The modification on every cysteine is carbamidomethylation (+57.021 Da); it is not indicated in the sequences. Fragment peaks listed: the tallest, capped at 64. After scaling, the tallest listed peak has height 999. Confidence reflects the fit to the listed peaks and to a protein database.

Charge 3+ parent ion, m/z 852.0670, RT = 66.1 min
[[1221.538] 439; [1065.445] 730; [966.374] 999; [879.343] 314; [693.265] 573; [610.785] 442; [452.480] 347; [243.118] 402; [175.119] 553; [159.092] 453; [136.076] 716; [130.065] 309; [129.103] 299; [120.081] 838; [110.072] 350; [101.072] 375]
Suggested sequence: NPFNNRWYQIGVVSWGEGCDR (0.90)
Modifications: only the fixed ones
Formula: C113H160N34O33S
Precursor error: +7.2 ppm
Organism: Equus caballus
Identified fragments:
175.12  y1
693.27  y6
879.34  y7
966.37  y8
1065.45  y9
1221.54  y11
610.79  b9 2+
101.07  Q immonium
120.08  F immonium
136.08  Y immonium
159.09  W immonium

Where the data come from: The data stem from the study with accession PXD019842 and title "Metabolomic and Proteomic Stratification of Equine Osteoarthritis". The analysed material came from Equus caballus. Sample details: material: synovial fluid; extract: ProteoMiner depleted. Digestion: trypsin. These spectra were measured on Q Exactive.